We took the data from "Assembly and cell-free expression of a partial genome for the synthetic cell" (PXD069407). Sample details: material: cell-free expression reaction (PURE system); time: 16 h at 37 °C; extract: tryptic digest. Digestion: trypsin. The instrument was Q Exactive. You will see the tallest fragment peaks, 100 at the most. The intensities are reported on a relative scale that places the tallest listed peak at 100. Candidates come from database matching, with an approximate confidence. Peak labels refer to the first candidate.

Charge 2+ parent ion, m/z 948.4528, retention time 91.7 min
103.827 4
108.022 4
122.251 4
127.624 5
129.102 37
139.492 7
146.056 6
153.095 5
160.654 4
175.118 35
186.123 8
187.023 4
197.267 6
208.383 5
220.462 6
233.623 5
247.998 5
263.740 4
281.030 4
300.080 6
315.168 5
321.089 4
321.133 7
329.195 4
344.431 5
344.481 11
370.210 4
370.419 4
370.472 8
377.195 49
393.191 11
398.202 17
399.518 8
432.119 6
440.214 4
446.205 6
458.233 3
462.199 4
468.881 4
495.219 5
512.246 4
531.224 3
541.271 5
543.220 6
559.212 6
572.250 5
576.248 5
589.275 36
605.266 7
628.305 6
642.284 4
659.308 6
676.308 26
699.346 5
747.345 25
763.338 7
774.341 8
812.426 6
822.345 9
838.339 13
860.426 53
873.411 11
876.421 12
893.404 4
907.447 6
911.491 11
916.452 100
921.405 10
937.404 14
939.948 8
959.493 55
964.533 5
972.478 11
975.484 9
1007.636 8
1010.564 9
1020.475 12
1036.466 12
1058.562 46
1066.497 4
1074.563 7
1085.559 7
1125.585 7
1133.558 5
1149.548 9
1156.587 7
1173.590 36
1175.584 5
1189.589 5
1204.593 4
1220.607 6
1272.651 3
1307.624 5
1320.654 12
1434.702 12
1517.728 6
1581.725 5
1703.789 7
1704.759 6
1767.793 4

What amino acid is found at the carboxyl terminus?
Arginine, R.

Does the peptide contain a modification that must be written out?
Yes, oxidation on M4.

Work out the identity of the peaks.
{"175.118": "y1", "377.195": "y3", "589.275": "y5", "676.308": "y6", "747.345": "y7", "860.426": "y8", "959.493": "y9", "1058.562": "y10", "1173.590": "y11", "1320.654": "y12", "1434.702": "y13", "1581.725": "y14", "1767.793": "y16", "186.123": "b2", "315.168": "b3", "462.199": "b4", "576.248": "b5", "838.339": "b7", "937.404": "b8", "1036.466": "b9", "1149.548": "b10", "1220.607": "b11", "1307.624": "b12", "572.250": "y5-NH3", "1517.728": "y14-CH4SO", "398.202": "b4-CH4SO", "512.246": "b5-CH4SO", "559.212": "b5-NH3", "659.308": "b6-CH4SO", "774.341": "b7-CH4SO", "873.411": "b8-CH4SO", "972.478": "b9-CH4SO", "1085.559": "b10-CH4SO", "1703.789": "b16-H2O", "1704.759": "b16-NH3", "916.452": "p-CH4SO^2+", "939.948": "p-NH3^2+"}

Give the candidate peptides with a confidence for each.
KGEM(+15.99)NFDVVIASPDAMR, 0.99